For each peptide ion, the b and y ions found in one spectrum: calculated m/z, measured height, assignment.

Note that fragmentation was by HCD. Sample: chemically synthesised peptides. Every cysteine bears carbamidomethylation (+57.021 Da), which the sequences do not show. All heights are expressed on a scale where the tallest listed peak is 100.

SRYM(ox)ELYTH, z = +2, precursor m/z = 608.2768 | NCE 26
MZ=156.077|INT=100 [y1]
MZ=244.140|INT=2 [b2]
MZ=257.124|INT=38 [y2]
MZ=398.687|INT=3 [b6++]
MZ=420.188|INT=10 [y3]
MZ=480.218|INT=2 [b7++]
MZ=530.742|INT=4 [b8++]
MZ=533.272|INT=6 [y4]
MZ=662.314|INT=3 [y5]
MZ=683.282|INT=10 [b5]
MZ=796.366|INT=20 [b6]
MZ=959.429|INT=40 [b7]
MZ=972.413|INT=2 [y7]
MZ=1060.477|INT=73 [b8]

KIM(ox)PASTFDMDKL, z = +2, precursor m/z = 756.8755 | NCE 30
MZ=132.102|INT=14 [y1]
MZ=242.186|INT=29 [b2]
MZ=260.197|INT=71 [y2]
MZ=375.224|INT=29 [y3]
MZ=389.222|INT=57 [b3]
MZ=506.264|INT=29 [y4]
MZ=557.312|INT=21 [b5]
MZ=562.768|INT=7 [y10++]
MZ=621.291|INT=14 [y5]
MZ=636.286|INT=29 [y11++]
MZ=644.344|INT=21 [b6]
MZ=692.828|INT=14 [y12++]
MZ=745.391|INT=14 [b7]
MZ=869.407|INT=14 [y7]
MZ=892.460|INT=14 [b8]
MZ=956.439|INT=21 [y8]
MZ=1007.487|INT=57 [b9]
MZ=1124.529|INT=100 [y10]
MZ=1138.527|INT=29 [b10]
MZ=1253.554|INT=57 [b11]
MZ=1271.565|INT=21 [y11]

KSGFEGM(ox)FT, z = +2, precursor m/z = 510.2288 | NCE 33
MZ=120.066|INT=100 [y1]
MZ=216.134|INT=7 [b2]
MZ=267.134|INT=55 [y2]
MZ=273.156|INT=3 [b3]
MZ=275.137|INT=3 [b5++]
MZ=303.648|INT=8 [b6++]
MZ=377.165|INT=16 [b7++]
MZ=414.169|INT=2 [y3]
MZ=420.224|INT=8 [b4]
MZ=471.191|INT=1 [y4]
MZ=549.267|INT=17 [b5]
MZ=606.288|INT=73 [b6]
MZ=753.324|INT=70 [b7]
MZ=900.392|INT=15 [b8]

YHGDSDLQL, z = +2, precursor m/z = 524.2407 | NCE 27
MZ=132.102|INT=19 [y1]
MZ=260.160|INT=8 [y2]
MZ=301.130|INT=10 [b2]
MZ=338.122|INT=6 [b6++]
MZ=358.151|INT=1 [b3]
MZ=394.664|INT=14 [b7++]
MZ=458.693|INT=3 [b8++]
MZ=473.178|INT=2 [b4]
MZ=560.210|INT=3 [b5]
MZ=675.237|INT=100 [b6]
MZ=788.321|INT=69 [b7]
MZ=916.380|INT=29 [b8]